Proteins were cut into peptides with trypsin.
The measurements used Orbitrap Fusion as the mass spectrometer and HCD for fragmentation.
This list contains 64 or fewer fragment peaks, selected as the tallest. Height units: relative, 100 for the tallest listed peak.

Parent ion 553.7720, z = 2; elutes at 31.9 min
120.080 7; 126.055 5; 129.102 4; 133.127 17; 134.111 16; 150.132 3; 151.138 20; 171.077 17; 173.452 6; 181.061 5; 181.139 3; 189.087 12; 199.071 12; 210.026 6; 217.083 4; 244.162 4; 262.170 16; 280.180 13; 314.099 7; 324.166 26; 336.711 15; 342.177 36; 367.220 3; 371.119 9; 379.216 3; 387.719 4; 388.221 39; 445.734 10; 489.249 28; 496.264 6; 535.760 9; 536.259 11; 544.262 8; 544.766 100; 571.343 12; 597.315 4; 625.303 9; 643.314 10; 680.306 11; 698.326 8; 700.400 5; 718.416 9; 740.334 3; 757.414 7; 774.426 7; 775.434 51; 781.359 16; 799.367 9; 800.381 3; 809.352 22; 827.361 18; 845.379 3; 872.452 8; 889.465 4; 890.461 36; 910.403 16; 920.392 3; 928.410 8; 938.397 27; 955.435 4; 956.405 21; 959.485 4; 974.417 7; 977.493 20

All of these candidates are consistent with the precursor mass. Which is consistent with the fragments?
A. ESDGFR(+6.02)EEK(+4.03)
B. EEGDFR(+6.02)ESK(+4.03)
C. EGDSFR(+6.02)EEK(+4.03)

Answer: A (ESDGFR(+6.02)EEK(+4.03)). The counts of b and y ions that match are 14 for A, 6 for B and 9 for C.

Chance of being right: 0.99
Fragment ions:
151.138	y_1+
280.180	y_2+
571.343	y_4+
718.416	y_5+
775.434	y_6+
388.221	y_6++
890.461	y_7+
445.734	y_7++
977.493	y_8+
489.249	y_8++
217.083	b_2+
698.326	b_6+
827.361	b_7+
956.405	b_8+
133.127	y_1-H2O+
134.111	y_1-NH3+
262.170	y_2-H2O+
700.400	y_5-H2O+
379.216	y_6-H2O++
872.452	y_7-H2O+
959.485	y_8-H2O+
199.071	b_2-H2O+
314.099	b_3-H2O+
371.119	b_4-H2O+
680.306	b_6-H2O+
809.352	b_7-H2O+
938.397	b_8-H2O+
189.087	a_2+
799.367	a_7+
928.410	a_8+
544.766	precursor-H2O++
367.220	int(GFR(+6.02))
496.264	int(GFR(+6.02)E)
120.080	imm(F)